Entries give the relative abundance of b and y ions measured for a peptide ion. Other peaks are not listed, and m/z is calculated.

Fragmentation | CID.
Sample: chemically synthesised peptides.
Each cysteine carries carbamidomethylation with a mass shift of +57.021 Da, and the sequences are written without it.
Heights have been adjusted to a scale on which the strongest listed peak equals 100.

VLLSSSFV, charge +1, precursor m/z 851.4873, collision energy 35
265.155(3) [y2]
326.244(4) [b3]
352.187(4) [y3]
413.276(10) [b4]
439.219(6) [y4]
500.308(11) [b5]
526.251(23) [y5]
587.340(23) [b6]
639.335(29) [y6]
734.408(100) [b7]
752.419(3) [y7]

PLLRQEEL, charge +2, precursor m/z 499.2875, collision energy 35
211.144(13) [b2]
240.668(2) [b4²⁺]
261.145(2) [y2]
304.698(2) [b5²⁺]
324.228(2) [b3]
369.219(11) [b6²⁺]
433.740(100) [b7²⁺]
450.761(2) [y7²⁺]
480.329(8) [b4]
608.388(4) [b5]
674.347(11) [y5]
737.430(19) [b6]
787.431(41) [y6]
866.473(16) [b7]
900.515(6) [y7]

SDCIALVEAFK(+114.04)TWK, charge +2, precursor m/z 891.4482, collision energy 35
333.192(8) [y2]
363.097(10) [b3]
434.240(19) [y3]
476.181(9) [b4]
512.267(2) [y7²⁺]
547.218(18) [b5]
561.801(4) [y8²⁺]
618.343(1) [y9²⁺]
653.861(1) [y10²⁺]
660.302(27) [b6]
676.378(28) [y4]
710.403(2) [y11²⁺]
725.356(4) [b12²⁺]
759.371(26) [b7]
790.419(17) [y12²⁺]
818.395(9) [b13²⁺]
823.446(47) [y5]
847.932(5) [y13²⁺]
894.483(1) [y6]
959.450(14) [b9]
1023.526(100) [y7]
1106.519(16) [b10]
1122.594(69) [y8]
1235.678(34) [y9]
1306.715(31) [y10]
1348.657(19) [b11]
1419.799(3) [y11]
1449.704(9) [b12]
1635.784(8) [b13]

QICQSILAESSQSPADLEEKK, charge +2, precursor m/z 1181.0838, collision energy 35
402.181(4) [b3]
404.250(13) [y3]
530.239(9) [b4]
533.293(11) [y4]
572.796(4) [y10²⁺]
616.312(4) [y11²⁺]
646.377(89) [y5]
724.349(4) [y13²⁺]
730.355(7) [b6]
761.404(17) [y6]
816.410(4) [y15²⁺]
832.441(7) [y7]
843.439(9) [b7]
872.952(7) [y16²⁺]
914.476(11) [b8]
916.468(15) [y17²⁺]
929.494(93) [y8]
980.497(13) [y18²⁺]
1016.526(85) [y9]
1043.519(17) [b9]
1108.031(7) [b20²⁺]
1117.054(9) [y20²⁺]
1130.551(7) [b10]
1144.584(9) [y10]
1217.583(4) [b11]
1231.616(39) [y11]
1318.649(100) [y12]
1345.642(9) [b12]
1432.674(15) [b13]
1447.691(54) [y13]
1518.728(63) [y14]
1600.764(2) [b15]
1631.812(59) [y15]
1715.791(15) [b16]
1744.896(9) [y16]
1828.875(2) [b17]
1831.928(7) [y17]
1959.987(4) [y18]

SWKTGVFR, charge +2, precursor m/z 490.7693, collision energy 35
175.119(7) [y1]
274.119(31) [b2]
322.187(7) [y2]
354.214(44) [y6²⁺]
402.214(10) [b3]
403.713(3) [b7²⁺]
421.256(5) [y3]
447.253(13) [y7²⁺]
478.277(44) [y4]
503.261(11) [b4]
560.283(2) [b5]
579.325(100) [y5]
659.351(4) [b6]
707.420(60) [y6]
806.420(3) [b7]

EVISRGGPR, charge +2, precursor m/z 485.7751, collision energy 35
175.119(8) [y1]
229.118(13) [b2]
272.172(7) [y2]
315.178(6) [y6²⁺]
329.193(6) [y3]
342.202(2) [b3]
371.720(10) [y7²⁺]
386.215(45) [y4]
421.254(100) [y8²⁺]
542.316(1) [y5]
585.336(11) [b5]
629.348(4) [y6]
642.357(2) [b6]
699.378(6) [b7]
742.432(4) [y7]
796.431(12) [b8]

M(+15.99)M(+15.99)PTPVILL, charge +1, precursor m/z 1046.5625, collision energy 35
457.338(3) [y4]
493.179(18) [b4]
554.391(24) [y5]
655.439(3) [y6]
689.300(34) [b6]
752.492(49) [y7]
802.384(61) [b7]
915.468(100) [b8]

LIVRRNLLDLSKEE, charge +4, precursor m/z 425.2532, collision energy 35
227.175(2) [b2]
246.619(5) [y4²⁺]
289.196(3) [b7³⁺]
303.161(8) [y5²⁺]
326.891(5) [b8³⁺]
360.674(3) [y6²⁺]
365.233(27) [b9³⁺]
376.748(2) [b6²⁺]
402.928(2) [b10³⁺]
405.198(7) [y3]
406.223(8) [y10³⁺]
417.216(13) [y7²⁺]
431.938(2) [b11³⁺]
433.290(13) [b7²⁺]
474.637(2) [b12³⁺]
489.832(12) [b8²⁺]
491.279(17) [y12³⁺]
492.230(35) [y4]
517.651(7) [b13³⁺]
528.974(3) [y13³⁺]
547.346(100) [b9²⁺]
603.888(12) [b10²⁺]
605.314(7) [y5]
638.446(1) [b5]
647.404(1) [b11²⁺]
720.341(5) [y6]

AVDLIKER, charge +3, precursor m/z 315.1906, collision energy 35
171.113(7) [b2]
175.119(1) [y1]
304.162(1) [y2]
329.716(3) [y5²⁺]
387.229(100) [y6²⁺]
432.257(1) [y3]
436.764(28) [y7²⁺]

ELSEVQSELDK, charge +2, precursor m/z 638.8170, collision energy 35
243.134(5) [b2]
262.140(4) [y2]
330.166(3) [b3]
360.182(1) [y6²⁺]
375.224(6) [y3]
409.716(2) [y7²⁺]
459.209(15) [b4]
474.238(2) [y8²⁺]
504.266(1) [y4]
517.754(2) [y9²⁺]
558.277(5) [b5]
574.296(85) [y10²⁺]
591.298(1) [y5]
686.336(25) [b6]
719.357(2) [y6]
773.368(3) [b7]
818.425(100) [y7]
902.410(6) [b8]
947.468(2) [y8]
1015.494(3) [b9]
1034.500(1) [y9]
1130.521(9) [b10]
1147.584(3) [y10]

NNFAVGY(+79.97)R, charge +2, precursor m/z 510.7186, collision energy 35
175.119(4) [y1]
229.093(25) [b2]
376.162(56) [b3]
396.676(9) [y6²⁺]
418.149(6) [y2]
447.199(36) [b4]
453.697(14) [y7²⁺]
475.170(100) [y3]
546.267(35) [b5]
574.238(60) [y4]
603.289(3) [b6]
645.276(84) [y5]
792.344(49) [y6]
846.318(2) [b7]
906.387(6) [y7]

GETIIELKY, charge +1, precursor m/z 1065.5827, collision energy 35
310.176(6) [y2]
401.203(16) [b4]
423.260(19) [y3]
514.287(23) [b5]
552.303(45) [y4]
643.330(92) [b6]
665.387(22) [y5]
756.414(100) [b7]
778.471(6) [y6]
879.519(23) [y7]
884.509(27) [b8]

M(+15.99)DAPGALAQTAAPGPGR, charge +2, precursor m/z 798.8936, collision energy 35
263.070(4) [b2]
329.193(2) [y3]
334.107(8) [b3]
386.215(2) [y4]
483.267(100) [y5]
554.305(29) [y6]
555.307(8) [y12²⁺]
559.218(2) [b6]
583.817(2) [y13²⁺]
625.342(9) [y7]
632.344(42) [y14²⁺]
667.862(14) [y15²⁺]
672.302(7) [b7]
725.376(1) [y16²⁺]
726.389(13) [y8]
743.339(6) [b8]
854.448(10) [y9]
871.398(6) [b9]
925.485(18) [y10]
972.445(4) [b10]
1038.569(13) [y11]
1043.483(17) [b11]
1109.606(2) [y12]
1114.520(60) [b12]
1166.628(1) [y13]
1211.573(1) [b13]
1263.680(32) [y14]
1268.594(2) [b14]